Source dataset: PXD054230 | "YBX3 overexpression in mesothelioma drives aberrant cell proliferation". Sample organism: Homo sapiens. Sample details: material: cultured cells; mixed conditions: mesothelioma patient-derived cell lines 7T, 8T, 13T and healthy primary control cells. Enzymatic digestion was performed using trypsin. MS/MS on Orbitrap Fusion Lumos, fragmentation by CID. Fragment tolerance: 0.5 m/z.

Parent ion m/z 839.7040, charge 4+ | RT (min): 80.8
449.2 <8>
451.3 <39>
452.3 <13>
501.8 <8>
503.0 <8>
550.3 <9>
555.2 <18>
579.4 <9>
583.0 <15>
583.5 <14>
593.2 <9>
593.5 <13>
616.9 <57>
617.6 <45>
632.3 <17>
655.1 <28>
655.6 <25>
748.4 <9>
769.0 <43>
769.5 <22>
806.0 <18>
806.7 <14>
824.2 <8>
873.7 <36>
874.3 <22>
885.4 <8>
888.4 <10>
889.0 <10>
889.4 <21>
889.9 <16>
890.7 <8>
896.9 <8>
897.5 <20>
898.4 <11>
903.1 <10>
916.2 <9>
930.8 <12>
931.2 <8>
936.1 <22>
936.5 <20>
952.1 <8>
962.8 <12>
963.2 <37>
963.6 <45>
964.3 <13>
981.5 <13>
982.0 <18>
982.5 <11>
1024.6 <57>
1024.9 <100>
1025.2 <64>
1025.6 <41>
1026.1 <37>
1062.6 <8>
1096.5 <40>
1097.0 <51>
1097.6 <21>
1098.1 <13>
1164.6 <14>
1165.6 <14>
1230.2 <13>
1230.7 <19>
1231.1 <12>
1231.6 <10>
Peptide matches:
* [+304.2071]-AAQGPPAPAVPPNTDVMAC[+57.0215]TQTALLQK[+304.2071] | low, 60%
Observed mass: 3354.787 Da
Fragment annotation:
449.2 <8> [?]
451.3 <39> [y1]
452.3 <13> [y1 iso1]
501.8 <8> [?]
503.0 <8> [?]
550.3 <9> [?]
555.2 <18> [?]
579.4 <9> [y2]
583.0 <15> [?]
583.5 <14> [?]
593.2 <9> [?]
593.5 <13> [?]
616.9 <57> [?]
617.6 <45> [?]
632.3 <17> [b4]
655.1 <28> [?]
655.6 <25> [?]
748.4 <9> [?]
769.0 <43> [?]
769.5 <22> [?]
806.0 <18> [?]
806.7 <14> [?]
824.2 <8> [?]
873.7 <36> [?]
874.3 <22> [?]
885.4 <8> [?]
888.4 <10> [?]
889.0 <10> [?]
889.4 <21> [?]
889.9 <16> [?]
890.7 <8> [?]
896.9 <8> [?]
897.5 <20> [b7]
898.4 <11> [b7 iso1]
903.1 <10> [?]
916.2 <9> [?]
930.8 <12> [?]
931.2 <8> [?]
936.1 <22> [?]
936.5 <20> [?]
952.1 <8> [?]
962.8 <12> [?]
963.2 <37> [?]
963.6 <45> [?]
964.3 <13> [?]
981.5 <13> [?]
982.0 <18> [?]
982.5 <11> [?]
1024.6 <57> [?]
1024.9 <100> [?]
1025.2 <64> [?]
1025.6 <41> [?]
1026.1 <37> [?]
1062.6 <8> [?]
1096.5 <40> [?]
1097.0 <51> [y17 2+]
1097.6 <21> [?]
1098.1 <13> [?]
1164.6 <14> [b10]
1165.6 <14> [?]
1230.2 <13> [y20 2+]
1230.7 <19> [?]
1231.1 <12> [?]
1231.6 <10> [?]